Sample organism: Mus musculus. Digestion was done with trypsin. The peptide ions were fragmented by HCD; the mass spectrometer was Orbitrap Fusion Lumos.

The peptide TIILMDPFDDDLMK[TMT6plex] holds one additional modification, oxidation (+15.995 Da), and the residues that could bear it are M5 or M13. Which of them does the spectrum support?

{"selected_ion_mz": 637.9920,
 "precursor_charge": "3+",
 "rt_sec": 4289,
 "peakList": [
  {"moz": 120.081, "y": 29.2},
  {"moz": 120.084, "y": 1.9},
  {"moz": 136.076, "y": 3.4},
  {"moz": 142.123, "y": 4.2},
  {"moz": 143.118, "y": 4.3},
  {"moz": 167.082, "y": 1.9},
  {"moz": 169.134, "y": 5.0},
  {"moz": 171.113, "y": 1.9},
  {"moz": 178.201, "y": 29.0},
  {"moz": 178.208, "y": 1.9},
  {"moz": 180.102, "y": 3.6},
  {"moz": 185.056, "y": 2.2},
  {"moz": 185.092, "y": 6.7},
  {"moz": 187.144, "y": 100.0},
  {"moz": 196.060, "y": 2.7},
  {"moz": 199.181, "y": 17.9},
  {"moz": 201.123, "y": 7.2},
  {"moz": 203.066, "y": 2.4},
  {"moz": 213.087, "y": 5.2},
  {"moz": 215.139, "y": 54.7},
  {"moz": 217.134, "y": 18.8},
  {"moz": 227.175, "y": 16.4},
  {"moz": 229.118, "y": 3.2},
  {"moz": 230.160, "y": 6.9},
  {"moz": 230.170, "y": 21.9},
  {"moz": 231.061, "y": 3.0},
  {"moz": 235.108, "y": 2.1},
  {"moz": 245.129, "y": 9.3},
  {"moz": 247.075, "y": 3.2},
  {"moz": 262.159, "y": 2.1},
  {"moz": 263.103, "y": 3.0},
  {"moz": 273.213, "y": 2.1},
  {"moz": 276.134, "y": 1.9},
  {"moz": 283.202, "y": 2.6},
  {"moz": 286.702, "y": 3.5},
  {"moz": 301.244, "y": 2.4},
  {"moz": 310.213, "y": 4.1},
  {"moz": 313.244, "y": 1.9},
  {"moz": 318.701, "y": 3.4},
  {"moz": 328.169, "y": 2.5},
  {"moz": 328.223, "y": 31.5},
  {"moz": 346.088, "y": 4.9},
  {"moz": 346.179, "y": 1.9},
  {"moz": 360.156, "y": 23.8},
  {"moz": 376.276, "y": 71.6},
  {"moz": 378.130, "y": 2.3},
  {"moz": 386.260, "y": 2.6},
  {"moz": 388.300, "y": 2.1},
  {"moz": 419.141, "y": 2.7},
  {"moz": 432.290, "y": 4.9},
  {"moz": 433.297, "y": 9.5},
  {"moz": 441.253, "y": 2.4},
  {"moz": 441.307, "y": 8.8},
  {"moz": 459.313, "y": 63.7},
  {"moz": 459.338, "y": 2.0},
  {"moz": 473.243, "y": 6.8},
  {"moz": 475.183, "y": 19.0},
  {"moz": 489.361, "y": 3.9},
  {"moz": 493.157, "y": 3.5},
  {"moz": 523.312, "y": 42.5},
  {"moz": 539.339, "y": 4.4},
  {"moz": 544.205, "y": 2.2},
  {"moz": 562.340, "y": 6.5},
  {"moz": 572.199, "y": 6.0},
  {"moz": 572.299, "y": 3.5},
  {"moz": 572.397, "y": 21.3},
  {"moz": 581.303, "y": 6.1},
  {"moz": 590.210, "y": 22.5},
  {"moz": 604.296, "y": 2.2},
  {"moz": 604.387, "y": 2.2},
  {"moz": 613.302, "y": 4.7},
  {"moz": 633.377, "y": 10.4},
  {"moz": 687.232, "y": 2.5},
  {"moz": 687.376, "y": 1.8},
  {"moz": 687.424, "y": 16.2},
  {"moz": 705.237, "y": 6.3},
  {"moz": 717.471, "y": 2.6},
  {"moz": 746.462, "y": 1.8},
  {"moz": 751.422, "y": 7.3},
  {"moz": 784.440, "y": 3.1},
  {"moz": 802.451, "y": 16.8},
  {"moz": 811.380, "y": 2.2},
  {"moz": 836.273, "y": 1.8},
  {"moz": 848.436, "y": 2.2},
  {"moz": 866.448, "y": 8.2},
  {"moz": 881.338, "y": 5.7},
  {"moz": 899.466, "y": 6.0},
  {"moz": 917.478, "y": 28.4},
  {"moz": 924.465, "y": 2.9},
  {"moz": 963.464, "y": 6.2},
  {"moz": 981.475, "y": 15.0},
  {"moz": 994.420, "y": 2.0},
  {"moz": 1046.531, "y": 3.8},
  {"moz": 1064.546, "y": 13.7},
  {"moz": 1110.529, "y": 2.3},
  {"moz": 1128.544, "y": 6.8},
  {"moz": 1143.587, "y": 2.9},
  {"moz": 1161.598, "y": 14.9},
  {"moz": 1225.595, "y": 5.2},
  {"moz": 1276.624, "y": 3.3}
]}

The modification lies on M13, hence TIILMDPFDDDLM[Oxidation]K[TMT6plex]. y2 at 523.312, y5 at 866.448 and y6 at 981.475 can be matched with the modification on M13, but not with it on M5.

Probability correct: 0.99
Ion assignments: Imm-F at 120.081, int DP-CO at 185.092, a2 at 187.144, int II-CO at 199.181, int DL-CO at 201.123, int DD-CO at 203.066, int DP at 213.087, b2 at 215.139, int PF-CO at 217.134, int II at 227.175, int DL at 229.118, y2-CH4SO(2+) at 230.160, cleaved tag at 230.170, int DD at 231.061, int FD-CO at 235.108, int PF at 245.129, int MD at 247.075, y2(2+) at 262.159, int FD at 263.103, y3-CH4SO(2+) at 286.702, b3-H2O at 310.213, y3(2+) at 318.701, b3 at 328.223, int DDD at 346.088, int LMD at 360.156, y1 at 376.276, int FDD at 378.130, b4 at 441.307, y2-CH4SO at 459.313, int ILMD at 473.243, int DPFD at 475.183, int FDDD at 493.157, y2 at 523.312, y3-CH4SO at 572.397, y8-CH4SO(2+) at 581.303, int PFDDD at 590.210, y8-H2O(2+) at 604.296, y8(2+) at 613.302, b6 at 687.376, y4-CH4SO at 687.424, y4 at 751.422, y5-CH4SO at 802.451, y5-H2O at 848.436, y5 at 866.448, y6-CH4SO at 917.478, y6-H2O at 963.464, y6 at 981.475, b9 at 1046.531, y7-CH4SO at 1064.546, y7-H2O at 1110.529, y7 at 1128.544, y8-CH4SO at 1161.598, y8 at 1225.595, y9-CH4SO at 1276.624